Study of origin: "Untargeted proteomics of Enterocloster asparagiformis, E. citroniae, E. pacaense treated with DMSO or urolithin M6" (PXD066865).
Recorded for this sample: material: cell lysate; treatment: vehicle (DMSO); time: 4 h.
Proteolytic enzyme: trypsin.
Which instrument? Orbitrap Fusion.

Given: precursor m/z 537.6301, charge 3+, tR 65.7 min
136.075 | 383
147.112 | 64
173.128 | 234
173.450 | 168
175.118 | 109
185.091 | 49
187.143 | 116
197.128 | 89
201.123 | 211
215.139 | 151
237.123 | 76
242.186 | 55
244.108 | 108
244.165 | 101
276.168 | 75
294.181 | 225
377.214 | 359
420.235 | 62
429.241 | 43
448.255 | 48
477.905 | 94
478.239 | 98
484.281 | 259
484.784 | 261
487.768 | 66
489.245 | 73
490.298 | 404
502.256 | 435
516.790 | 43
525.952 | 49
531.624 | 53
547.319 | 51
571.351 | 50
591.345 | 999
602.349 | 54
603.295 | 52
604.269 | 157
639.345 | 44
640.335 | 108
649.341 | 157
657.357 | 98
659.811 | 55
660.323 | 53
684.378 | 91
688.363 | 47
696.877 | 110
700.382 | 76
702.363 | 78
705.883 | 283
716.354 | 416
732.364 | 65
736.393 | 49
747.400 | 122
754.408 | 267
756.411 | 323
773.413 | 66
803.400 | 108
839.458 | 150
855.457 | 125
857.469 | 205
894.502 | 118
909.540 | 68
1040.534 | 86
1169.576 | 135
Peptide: VTLKEGQTYTLTTR
Reliability: 99%
Chemical formula: C70H119N19O24; Monoisotopic mass: 1609.8675 Da; Intensity explained: 60%; Cleavages seen: 11 of 13; Order not shown by the fragments: V1-T2, G6-Q7
Interpreted peaks:
591.345 → y5
502.256 → b9-NH3(2+)
490.298 → y4
136.075 → Imm-Y
377.214 → y3
705.883 → y12(2+)
754.408 → y6
173.128 → a2
201.123 → b2
857.469 → b8
649.341 → y11(2+)
215.139 → internal TL
839.458 → b8-H2O
1169.576 → y10
855.457 → y7
747.400 → y13-H2O(2+)
187.143 → internal TL-CO
696.877 → y12-H2O(2+)
175.118 → y1
640.335 → y11-H2O(2+)
197.128 → internal TL-H2O
1040.534 → y9
276.168 → y2
420.235 → b8-H2O(2+)
242.186 → internal LK
531.624 → prec-H2O(3+)
571.351 → b5
736.393 → y6-H2O
429.241 → b8(2+)